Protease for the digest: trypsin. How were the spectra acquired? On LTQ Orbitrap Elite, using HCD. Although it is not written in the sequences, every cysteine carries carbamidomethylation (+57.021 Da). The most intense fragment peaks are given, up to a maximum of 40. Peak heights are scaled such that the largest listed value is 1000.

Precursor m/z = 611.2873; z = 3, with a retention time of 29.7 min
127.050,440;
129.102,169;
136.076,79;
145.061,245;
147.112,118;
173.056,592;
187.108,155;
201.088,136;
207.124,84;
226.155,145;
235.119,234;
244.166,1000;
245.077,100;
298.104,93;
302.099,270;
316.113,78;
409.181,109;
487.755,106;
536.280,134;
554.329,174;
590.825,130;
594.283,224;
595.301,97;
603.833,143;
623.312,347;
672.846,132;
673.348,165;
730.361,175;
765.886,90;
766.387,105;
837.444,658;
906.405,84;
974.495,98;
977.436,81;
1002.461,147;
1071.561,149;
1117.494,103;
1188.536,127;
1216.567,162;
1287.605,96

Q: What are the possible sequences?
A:
  GDEADVSSPHPGEPNVPK - 99%

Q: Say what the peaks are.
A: 147.112 (y1), 244.166 (y2), 554.329 (y5), 837.444 (y8), 974.495 (y9), 487.755 (y9++), 1071.561 (y10), 536.280 (y10++), 623.312 (y12++), 672.846 (y13++), 730.361 (y14++), 765.886 (y15++), 173.056 (b2), 302.099 (b3), 129.102 (y1-H2O), 226.155 (y2-H2O), 145.061 (a2), 187.108 (int(VS)), 201.088 (int(EA)), 207.124 (int(PH-CO)), 235.119 (int(PH)), 245.077 (int(DE)), 298.104 (int(DEA-H2O)), 316.113 (int(DEA)), 409.181 (int(SSPH)), 594.283 (int(PGEPNV)), 673.348 (y13++ iso1), 766.387 (y15++ iso1)

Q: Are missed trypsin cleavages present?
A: No missed sites.